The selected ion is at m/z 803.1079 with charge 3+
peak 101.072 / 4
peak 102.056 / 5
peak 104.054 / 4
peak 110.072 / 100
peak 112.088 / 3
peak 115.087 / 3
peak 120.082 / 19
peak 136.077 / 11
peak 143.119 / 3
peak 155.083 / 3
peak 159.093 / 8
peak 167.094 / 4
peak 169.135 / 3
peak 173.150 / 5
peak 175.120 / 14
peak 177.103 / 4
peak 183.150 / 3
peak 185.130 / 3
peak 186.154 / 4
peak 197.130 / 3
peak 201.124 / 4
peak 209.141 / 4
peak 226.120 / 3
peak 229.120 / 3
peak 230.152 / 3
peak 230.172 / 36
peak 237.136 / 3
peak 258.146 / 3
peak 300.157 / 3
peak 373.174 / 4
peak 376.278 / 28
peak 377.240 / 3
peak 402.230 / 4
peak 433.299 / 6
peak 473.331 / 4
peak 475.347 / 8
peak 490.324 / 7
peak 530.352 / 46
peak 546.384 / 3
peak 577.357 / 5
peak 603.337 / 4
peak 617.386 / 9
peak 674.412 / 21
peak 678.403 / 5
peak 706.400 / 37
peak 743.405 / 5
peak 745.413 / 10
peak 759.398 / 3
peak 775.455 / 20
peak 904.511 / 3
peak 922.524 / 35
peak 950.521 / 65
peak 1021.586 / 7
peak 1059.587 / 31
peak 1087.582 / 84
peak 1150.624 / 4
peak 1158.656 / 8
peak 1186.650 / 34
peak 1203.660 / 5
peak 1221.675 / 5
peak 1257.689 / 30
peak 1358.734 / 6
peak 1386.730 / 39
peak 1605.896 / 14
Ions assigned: 376.278 (y_1), 433.299 (y_2), 530.352 (y_3), 617.386 (y_4), 674.412 (y_5), 775.455 (y_6), 922.524 (y_7), 1021.586 (y_8), 1221.675 (y_10), 377.240 (b_1), 490.324 (b_2), 577.357 (b_3), 706.400 (b_4), 950.521 (b_6), 1087.582 (b_7), 1186.650 (b_8), 1257.689 (b_9), 1386.730 (b_10), 743.405 (b_11++), 904.511 (y_7-H2O), 1203.660 (y_10-H2O), 678.403 (a_4), 1059.587 (a_7), 1158.656 (a_8), 1358.734 (a_10), 155.083 (int(PG)), 201.124 (int(LS)), 209.141 (int(HV-CO)), 229.120 (int(EV)), 237.136 (int(HV)), 300.157 (int(VAE)), 102.056 (Imm-E), 110.072 (Imm-H), 120.082 (Imm-F), 230.172 (cleaved tag)
Peptide: [TMT6plex]-FLSQ[Deamidated]PFHVAEVFTGSPGK[TMT6plex] 0.99
PTMs: a TMT 6/10/11-plex tag on the N-terminus, deamidation on Q4 and a TMT 6/10/11-plex tag on K18
Monoisotopic mass: 2406.2989 Da
Mass error: +1.2 ppm
Share of listed intensity explained: 84%
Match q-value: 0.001
From protein: ATP synthase subunit beta (atpD, Q0K5M7)
Organism: Cupriavidus necator
Order not fixed by the main ion series: P5-F6

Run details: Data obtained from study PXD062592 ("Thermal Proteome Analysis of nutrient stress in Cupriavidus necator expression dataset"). Sample source (organism): Cupriavidus necator H16. Sample details: strain: H16; material: cells. The peptides result from digestion with trypsin. The spectra were recorded on Q Exactive. Where isotope peaks gave a fragment's charge, it was converted to its singly charged m/z.